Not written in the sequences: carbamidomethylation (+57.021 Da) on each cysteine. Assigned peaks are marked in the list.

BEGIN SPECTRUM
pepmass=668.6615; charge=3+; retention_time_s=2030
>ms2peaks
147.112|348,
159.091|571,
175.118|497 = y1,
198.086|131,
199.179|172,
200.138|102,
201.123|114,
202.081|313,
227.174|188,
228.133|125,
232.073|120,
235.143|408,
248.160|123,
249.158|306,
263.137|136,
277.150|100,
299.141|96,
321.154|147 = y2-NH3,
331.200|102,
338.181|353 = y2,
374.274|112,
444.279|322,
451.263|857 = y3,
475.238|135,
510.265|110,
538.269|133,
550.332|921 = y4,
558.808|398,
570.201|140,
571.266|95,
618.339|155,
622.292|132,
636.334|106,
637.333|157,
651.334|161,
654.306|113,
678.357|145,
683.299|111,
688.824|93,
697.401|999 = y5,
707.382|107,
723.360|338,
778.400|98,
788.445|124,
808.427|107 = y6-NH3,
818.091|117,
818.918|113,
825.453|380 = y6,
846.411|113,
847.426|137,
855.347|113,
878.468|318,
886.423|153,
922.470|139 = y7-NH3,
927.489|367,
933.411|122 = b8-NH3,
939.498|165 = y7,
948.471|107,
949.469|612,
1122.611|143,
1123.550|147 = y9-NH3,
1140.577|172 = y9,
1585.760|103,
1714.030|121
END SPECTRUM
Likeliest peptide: KYNSQNQSNNQFVLYR at M+1 (0.75)
Precursor neutral mass: 2002.963 Da (M+1 peak)

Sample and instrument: Origin (species): Homo sapiens. Digestion: trypsin. The technique used to fragment the peptides was HCD.